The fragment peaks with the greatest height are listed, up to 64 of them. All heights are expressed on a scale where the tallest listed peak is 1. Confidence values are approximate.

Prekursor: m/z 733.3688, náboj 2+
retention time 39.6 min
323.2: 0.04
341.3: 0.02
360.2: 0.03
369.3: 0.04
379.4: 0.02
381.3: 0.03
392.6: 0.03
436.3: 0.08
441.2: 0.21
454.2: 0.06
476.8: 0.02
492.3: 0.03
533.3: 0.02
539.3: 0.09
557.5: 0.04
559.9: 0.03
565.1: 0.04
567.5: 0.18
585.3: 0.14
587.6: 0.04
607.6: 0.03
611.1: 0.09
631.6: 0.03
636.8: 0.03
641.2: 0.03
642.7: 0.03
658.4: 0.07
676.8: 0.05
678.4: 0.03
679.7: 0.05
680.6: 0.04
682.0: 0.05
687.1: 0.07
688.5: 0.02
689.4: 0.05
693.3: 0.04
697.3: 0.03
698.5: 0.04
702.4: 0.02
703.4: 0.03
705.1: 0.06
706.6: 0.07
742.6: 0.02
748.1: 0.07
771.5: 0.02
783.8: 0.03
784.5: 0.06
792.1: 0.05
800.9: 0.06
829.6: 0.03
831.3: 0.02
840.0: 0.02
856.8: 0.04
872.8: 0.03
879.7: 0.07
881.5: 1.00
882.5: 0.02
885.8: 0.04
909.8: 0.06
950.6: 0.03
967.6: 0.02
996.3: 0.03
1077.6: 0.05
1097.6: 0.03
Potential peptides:
  LMSGPVPPSAC(+57.02)PPR: 0.99
Mods: carbamidomethylation on C11
Theoretical neutral mass: 1464.7217 Da
Share of listed intensity explained: 48%
Backbone bonds with an ion: 5 of 13
Labelled peaks: 881.5 -> y8, 441.2 -> y8^2+, 567.5 -> b6-18, 585.3 -> b6, 539.3 -> y10^2+, 611.1 -> y12^2+, 784.5 -> y7, 1077.6 -> y10, 369.3 -> y3, 1097.6 -> b11, 882.5 -> y8 isotope

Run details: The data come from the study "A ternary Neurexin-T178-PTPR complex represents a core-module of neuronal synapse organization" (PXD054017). Species listed for the study: Mus musculus and Rattus norvegicus. The sample: material: brain membrane fraction; treatment: affinity purification with anti-GRM4; method: Orbitrap Elite, CID top10. Peptides were generated by digestion with trypsin. Fragmentation method: CID. Fragments were measured at unit resolution, so match them within 0.5 m/z.